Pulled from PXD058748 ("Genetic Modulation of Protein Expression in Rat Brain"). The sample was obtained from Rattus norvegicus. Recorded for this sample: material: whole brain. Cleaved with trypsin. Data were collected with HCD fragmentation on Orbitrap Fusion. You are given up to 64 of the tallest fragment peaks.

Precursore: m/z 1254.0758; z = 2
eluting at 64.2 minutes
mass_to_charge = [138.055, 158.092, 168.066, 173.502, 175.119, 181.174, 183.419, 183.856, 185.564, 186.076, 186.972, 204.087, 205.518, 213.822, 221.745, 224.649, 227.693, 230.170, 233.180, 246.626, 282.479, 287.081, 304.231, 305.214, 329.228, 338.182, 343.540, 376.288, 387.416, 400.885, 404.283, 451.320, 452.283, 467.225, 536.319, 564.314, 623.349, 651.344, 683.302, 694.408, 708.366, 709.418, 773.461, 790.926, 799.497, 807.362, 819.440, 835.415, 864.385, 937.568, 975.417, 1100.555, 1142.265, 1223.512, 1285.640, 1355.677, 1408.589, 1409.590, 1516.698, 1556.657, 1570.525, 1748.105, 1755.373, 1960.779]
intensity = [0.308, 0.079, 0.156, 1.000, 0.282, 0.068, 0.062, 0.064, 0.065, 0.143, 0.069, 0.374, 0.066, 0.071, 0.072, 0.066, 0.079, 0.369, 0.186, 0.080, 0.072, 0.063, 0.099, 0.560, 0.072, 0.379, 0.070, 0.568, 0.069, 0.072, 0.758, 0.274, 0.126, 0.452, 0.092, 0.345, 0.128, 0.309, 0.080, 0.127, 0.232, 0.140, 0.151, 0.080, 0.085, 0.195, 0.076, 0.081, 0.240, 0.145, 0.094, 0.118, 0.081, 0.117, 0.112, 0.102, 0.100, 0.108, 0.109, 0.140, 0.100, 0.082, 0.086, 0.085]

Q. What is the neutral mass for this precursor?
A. 2506.137 Da, obtained as 2 × (m/z − 1.00728).

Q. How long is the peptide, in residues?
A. Peptide length = 20 residues.

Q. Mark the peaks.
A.
ion	m/z
y1 +R	175.119
y2 +Y	338.182
y3 +E	467.225
y6 +PQD	807.362
y7 +G	864.385
y10 +AC[Carbamidomethyl]Q	1223.512
y13 +GGA	1408.589
b1 +[TMTpro]-V	404.283
b2 +C[Carbamidomethyl]	564.314
b3 +S	651.344
b4 +G	708.366
b11	1355.677
y1-NH3	158.092
y8-NH3	975.417
a1	376.288
a2	536.319
a3	623.349
tag ion	305.214
y13 isotope	1409.590

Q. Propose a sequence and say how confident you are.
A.
1. [TMTpro]-VC[Carbamidomethyl]SGPFFGGAAC[Carbamidomethyl]QGPQDEYR	99%

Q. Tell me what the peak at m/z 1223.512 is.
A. The ion at m/z 1223.512 is y10, corresponding to the last 10 residues (ACQGPQDEYR), charge 1+.